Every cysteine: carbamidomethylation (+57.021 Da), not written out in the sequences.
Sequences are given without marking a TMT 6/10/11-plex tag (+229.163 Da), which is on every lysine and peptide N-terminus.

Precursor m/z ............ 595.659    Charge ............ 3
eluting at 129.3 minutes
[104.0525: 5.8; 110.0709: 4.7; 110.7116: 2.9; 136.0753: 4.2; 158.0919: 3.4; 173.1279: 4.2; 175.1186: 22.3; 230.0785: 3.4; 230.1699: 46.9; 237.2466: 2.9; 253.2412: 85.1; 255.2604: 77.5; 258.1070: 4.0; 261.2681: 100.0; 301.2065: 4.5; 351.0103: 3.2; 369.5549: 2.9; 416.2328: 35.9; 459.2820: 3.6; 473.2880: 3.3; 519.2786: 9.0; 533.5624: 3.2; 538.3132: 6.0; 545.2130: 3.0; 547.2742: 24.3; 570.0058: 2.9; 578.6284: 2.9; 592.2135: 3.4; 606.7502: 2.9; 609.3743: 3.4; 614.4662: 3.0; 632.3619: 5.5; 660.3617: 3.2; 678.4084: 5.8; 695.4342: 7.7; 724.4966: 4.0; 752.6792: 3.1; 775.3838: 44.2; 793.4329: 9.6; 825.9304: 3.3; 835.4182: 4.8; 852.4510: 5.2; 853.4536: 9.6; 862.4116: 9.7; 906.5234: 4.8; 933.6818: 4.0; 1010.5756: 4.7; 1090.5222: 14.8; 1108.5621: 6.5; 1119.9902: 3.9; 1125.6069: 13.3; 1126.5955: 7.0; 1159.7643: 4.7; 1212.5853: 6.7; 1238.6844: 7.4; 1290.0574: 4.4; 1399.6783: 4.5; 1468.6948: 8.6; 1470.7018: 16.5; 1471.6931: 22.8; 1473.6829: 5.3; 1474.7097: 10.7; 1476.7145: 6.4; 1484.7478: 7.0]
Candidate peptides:
#1 ADMIDSLDKYR (prob. 99%)
Theoretical neutral mass: 1783.9544 Da
Explained intensity: 39%
Cleavages seen: 8 of 10
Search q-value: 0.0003
Species: Mytilus galloprovincialis
Precursor neutral mass: 1783.955 Da
Order not shown by the fragments: L7-D8, K9-Y10
Peak assignments: 175.1186 is y1, 695.4342 is y3, 1010.5756 is y6, 1125.6069 is y7, 1238.6844 is y8, 1484.7478 is y10, 301.2065 is b1, 416.2328 is b2, 547.2742 is b3, 660.3617 is b4, 775.3838 is b5, 862.4116 is b6, 1090.5222 is b8, 158.0919 is y1-NH3, 678.4084 is y3-NH3, 793.4329 is y4-NH3, 906.5234 is y5-NH3, 1108.5621 is y7-NH3, 519.2786 is a3, 632.3619 is a4, 104.0525 is imm(M), 136.0753 is imm(Y), 230.1699 is tag ion

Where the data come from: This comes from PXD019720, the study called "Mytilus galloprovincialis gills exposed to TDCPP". The sample comes from Mytilus galloprovincialis. Conditions of this sample: run type: fraction series; material: gills; mixed conditions: control, solvent control (acetone) and TDCPP 10 µg/L at 7 and 28 days; extract: high pH reversed-phase peptide fraction; fraction: fraction 5. Enzyme: trypsin. Instrument | LTQ Orbitrap Elite.